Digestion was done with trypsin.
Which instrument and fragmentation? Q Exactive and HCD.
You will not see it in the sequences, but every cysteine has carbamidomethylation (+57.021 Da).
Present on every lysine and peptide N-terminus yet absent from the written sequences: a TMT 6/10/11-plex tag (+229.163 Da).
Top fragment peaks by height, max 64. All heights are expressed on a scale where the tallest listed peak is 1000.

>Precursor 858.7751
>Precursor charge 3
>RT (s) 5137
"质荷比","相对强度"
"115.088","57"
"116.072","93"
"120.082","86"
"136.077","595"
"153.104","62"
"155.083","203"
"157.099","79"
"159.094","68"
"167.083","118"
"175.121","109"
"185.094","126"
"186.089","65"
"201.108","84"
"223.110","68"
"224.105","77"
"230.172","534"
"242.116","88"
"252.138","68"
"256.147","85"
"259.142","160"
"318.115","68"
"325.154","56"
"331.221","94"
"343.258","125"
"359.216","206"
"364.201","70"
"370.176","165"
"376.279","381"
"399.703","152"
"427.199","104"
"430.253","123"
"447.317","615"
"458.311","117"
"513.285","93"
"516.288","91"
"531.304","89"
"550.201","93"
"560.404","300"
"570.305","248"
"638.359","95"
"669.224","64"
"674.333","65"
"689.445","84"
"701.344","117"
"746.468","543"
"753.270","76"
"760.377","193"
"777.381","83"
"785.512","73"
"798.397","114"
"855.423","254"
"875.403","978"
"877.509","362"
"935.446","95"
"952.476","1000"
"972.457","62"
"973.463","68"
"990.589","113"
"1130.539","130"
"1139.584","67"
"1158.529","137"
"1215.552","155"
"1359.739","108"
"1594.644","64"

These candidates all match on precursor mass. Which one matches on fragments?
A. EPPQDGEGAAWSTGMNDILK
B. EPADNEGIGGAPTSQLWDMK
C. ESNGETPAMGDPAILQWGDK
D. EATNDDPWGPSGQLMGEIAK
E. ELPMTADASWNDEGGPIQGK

Candidate D: EATNDDPWGPSGQLMGEIAK.

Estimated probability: 0.99
Fragment assignments:
- y1, 376.279
- y2, 447.317
- y3, 560.404
- y4, 689.445
- y5, 746.468
- y6, 877.509
- y7, 990.589
- b1, 359.216
- b2, 430.253
- b3, 531.304
- b5, 760.377
- b6, 875.403
- b7, 972.457
- b8, 1158.529
- b9, 1215.552
- a1, 331.221
- a8, 1130.539
- int GP, 155.083
- int PS-28, 157.099
- int PS-18, 167.083
- int PS, 185.094
- int GQ, 186.089
- int GPS-18, 224.105
- int GPS, 242.116
- int MGE, 318.115
- int PSGQ, 370.176
- W immonium, 159.094
- tag ion, 230.172
- b7 isotope, 973.463